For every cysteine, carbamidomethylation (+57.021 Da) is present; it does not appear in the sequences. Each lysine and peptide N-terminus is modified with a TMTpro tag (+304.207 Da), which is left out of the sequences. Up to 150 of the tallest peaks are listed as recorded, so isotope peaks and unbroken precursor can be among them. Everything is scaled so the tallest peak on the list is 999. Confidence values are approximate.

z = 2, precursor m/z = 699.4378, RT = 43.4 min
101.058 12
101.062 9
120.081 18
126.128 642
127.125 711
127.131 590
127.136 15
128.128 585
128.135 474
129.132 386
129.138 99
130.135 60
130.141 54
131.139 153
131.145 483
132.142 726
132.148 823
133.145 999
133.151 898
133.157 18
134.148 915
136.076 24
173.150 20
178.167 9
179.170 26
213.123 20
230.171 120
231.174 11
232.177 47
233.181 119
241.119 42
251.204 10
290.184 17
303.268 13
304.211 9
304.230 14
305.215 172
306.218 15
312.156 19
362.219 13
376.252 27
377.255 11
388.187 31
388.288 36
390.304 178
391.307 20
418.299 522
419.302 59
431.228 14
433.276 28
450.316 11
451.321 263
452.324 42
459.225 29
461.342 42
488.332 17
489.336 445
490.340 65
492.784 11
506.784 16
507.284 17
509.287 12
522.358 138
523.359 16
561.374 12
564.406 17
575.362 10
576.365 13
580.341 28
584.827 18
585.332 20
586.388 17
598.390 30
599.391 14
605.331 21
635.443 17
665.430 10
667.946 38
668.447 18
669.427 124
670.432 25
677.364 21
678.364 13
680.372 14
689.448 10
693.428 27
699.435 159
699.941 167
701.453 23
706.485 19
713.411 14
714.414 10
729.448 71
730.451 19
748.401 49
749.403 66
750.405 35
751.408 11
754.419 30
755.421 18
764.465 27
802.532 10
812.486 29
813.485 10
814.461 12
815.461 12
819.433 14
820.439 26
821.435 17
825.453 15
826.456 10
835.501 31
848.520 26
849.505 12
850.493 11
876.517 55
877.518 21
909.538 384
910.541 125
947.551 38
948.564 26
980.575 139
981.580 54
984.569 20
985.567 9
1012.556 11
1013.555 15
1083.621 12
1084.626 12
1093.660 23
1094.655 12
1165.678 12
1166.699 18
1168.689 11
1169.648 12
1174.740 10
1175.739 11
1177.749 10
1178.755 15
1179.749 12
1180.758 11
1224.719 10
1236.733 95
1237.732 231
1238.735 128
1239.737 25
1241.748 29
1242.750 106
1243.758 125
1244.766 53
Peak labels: 451.321 y1 +K, 522.358 y2 +A, 669.427 y3 +F, 812.486 y4 +E(me), 909.538 y5 +P, 980.575 y6 +A, 418.299 b1 +L, 489.336 b2 +A, 586.388 b3 +P, 729.448 b4 +E(me), 876.517 b5 +F, 947.551 b6 +A, 390.304 a1, 461.342 a2, 701.453 a4, 848.520 a5, 699.435 precursor^2, 213.123 int(PE(me)-28), 241.119 int(PE(me)), 312.156 int(APE(me)), 388.187 int(PE(me)F), 459.225 int(APE(me)F), 120.081 immonium F, 305.215 cleaved tag, 126.128 tag reporter, 127.125 tag reporter, 127.131 tag reporter, 127.136 tag reporter, 128.128 tag reporter, 128.135 tag reporter, 129.132 tag reporter, 129.138 tag reporter, 130.135 tag reporter, 130.141 tag reporter, 131.139 tag reporter, 131.145 tag reporter, 132.142 tag reporter, 132.148 tag reporter, 133.145 tag reporter, 133.151 tag reporter, 133.157 tag reporter, 134.148 tag reporter, 306.218 cleaved tag 13C, 391.307 a1 13C, 419.302 b1 13C, 452.324 y1 13C, 490.340 b2 13C, 523.359 y2 13C, 670.432 y3 13C, 699.941 precursor^2 13C, 730.451 b4 13C, 813.485 y4 13C, 877.518 b5 13C, 910.541 y5 13C, 981.580 y6 13C
What it could be:
- LAPE(me)FAK (90%)
Calculated mass: 1396.8575 Da
Share of listed intensity explained: 83%
Bond coverage: 6 of 6
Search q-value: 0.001
From protein: Peroxiredoxin-6 (PRDX6, P30041)
Measured neutral mass: 1396.861 Da

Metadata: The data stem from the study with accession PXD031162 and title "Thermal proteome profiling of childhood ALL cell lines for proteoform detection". Biological source: Homo sapiens. Experimental condition: material: cells; health: childhood B cell precursor acute lymphoblastic leukemia; extract: soluble protein after heat treatment; fraction: 56. Digestion protease: trypsin. These are HCD spectra acquired on Q Exactive HF.